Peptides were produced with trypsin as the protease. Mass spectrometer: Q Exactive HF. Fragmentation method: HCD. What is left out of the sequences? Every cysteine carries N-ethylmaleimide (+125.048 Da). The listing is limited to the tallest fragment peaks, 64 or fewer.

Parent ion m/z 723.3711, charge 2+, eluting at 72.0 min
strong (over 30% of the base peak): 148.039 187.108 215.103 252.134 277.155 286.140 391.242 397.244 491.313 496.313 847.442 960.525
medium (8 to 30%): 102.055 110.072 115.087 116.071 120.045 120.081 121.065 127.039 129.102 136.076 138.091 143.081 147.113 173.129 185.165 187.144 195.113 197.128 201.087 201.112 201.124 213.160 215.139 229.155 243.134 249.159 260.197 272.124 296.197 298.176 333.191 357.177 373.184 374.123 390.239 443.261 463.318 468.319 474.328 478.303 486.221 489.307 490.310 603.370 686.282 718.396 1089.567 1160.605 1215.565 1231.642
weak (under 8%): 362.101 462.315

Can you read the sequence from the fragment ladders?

For the precursor at m/z 723.3711 in charge state 2+, the neutral mass is 1444.728 Da.

The y series is read from the C-terminus and starts from water plus a proton (19.018):
y1 147.113: +128.095 = K
y2 260.197: +113.084 = L/I
y4 474.328: +214.131 = a mass that would fit L/I + T
y5 603.370: +129.042 = E
y6 718.396: +115.026 = D
y7 847.442: +129.046 = E
y8 960.525: +113.083 = L/I
y9 1089.567: +129.042 = E
y10 1160.605: +71.038 = A
y11 1231.642: +71.037 = A
From: last y ion; to: whole peptide (MH+); difference: 214.09 = a mass that would fit D + V

Starting from a proton (1.007), the b series reads from the N-terminus:
b2 215.103: +214.096 = a mass that would fit D + V
b3 286.140: +71.037 = A
b4 357.177: +71.037 = A
b5 486.221: +129.044 = E

From these steps alone: <214.096>AAELEDE<214.131>LK. Any L could be I.

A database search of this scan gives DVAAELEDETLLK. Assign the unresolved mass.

214.096 Da is DV, whose residues add up to 214.095.
214.131 Da is TL, whose residues add up to 214.132.
Its calculated mass is 1444.730 Da, and the precursor gives 1444.728.

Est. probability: 0.99
What each peak is: immonium E = 102.055 | y1-H2O = 129.102 | y1 = 147.113 | a2 = 187.108 | b2 = 215.103 | y2 = 260.197 | internal AAE = 272.124 | b3 = 286.140 | b4 = 357.177 | y4 = 474.328 | b5 = 486.221 | y5 = 603.370 | y6 = 718.396 | y7 = 847.442 | y8 = 960.525 | y9 = 1089.567 | y10 = 1160.605 | y11 = 1231.642